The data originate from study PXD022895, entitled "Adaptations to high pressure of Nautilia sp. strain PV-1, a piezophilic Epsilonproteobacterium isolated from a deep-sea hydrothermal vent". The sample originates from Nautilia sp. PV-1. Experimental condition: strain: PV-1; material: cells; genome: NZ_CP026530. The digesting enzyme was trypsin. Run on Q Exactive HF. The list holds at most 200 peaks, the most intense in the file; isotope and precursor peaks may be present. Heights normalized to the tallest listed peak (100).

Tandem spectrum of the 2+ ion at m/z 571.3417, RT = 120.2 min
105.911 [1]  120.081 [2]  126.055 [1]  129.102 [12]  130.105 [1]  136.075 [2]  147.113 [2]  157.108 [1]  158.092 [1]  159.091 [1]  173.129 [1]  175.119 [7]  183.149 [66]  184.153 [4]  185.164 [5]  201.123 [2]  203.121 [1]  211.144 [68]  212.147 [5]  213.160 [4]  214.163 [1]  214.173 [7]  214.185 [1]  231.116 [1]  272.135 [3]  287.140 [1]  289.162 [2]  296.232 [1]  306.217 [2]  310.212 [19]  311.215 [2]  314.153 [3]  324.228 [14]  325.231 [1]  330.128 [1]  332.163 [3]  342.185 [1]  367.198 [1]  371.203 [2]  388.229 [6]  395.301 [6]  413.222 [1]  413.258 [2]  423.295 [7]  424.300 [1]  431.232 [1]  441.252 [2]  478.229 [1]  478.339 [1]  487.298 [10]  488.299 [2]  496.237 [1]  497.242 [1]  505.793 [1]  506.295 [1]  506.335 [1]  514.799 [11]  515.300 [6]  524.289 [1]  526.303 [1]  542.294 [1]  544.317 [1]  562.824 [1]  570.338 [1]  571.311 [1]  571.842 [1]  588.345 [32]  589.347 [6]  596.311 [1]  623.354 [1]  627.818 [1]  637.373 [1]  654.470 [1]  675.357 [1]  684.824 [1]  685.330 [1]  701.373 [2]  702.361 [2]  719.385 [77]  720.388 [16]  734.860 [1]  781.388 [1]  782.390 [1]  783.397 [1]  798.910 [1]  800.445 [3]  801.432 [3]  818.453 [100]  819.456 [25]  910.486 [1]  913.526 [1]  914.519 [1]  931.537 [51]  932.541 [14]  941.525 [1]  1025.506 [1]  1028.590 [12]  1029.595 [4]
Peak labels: y1 (175.119); y2 (289.162); y3 (388.229); y4 (487.298); y5 (588.345); y6 (719.385); y7 (818.453); y8 (931.537); y9 (1028.590); y9 2+ (514.799); b2 (211.144); b3 (324.228); b4 (423.295); y1-H2O (157.108); y1-NH3 (158.092); y2-NH3 (272.135); y3-NH3 (371.203); y6-H2O (701.373); y6-NH3 (702.361); y7-H2O (800.445); y7-NH3 (801.432); y8-H2O (913.526); y9-H2O 2+ (505.793); b3-H2O (306.217); b6-H2O (637.373); a2 (183.149); a3 (296.232); a4 (395.301); precursor-NH3 2+ (562.824); TV-CO internal (173.129); IV-CO internal (185.164); TV internal (201.123); VM-CO internal (203.121); IV internal (213.160); VM internal (231.116); PIV internal (310.212); VMT-H2O internal (314.153); VMT internal (332.163); VMTV internal (431.232); PIVM internal (441.252); a2 isotope (184.153); b2 isotope (212.147); IV internal isotope (214.163); PIV internal isotope (311.215); b3 isotope (325.231); b4 isotope (424.300); y4 isotope (488.299); y9-H2O 2+ isotope (506.295); y9 2+ isotope (515.300); y5 isotope (589.347); y6 isotope (720.388); y7 isotope (819.456); y8 isotope (932.541); y9 isotope (1029.595)
Peptide: LPIVMTVVNR
How sure: 99%
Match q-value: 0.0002; Precursor neutral mass: 1140.669 Da; Residues the ladder does not order: none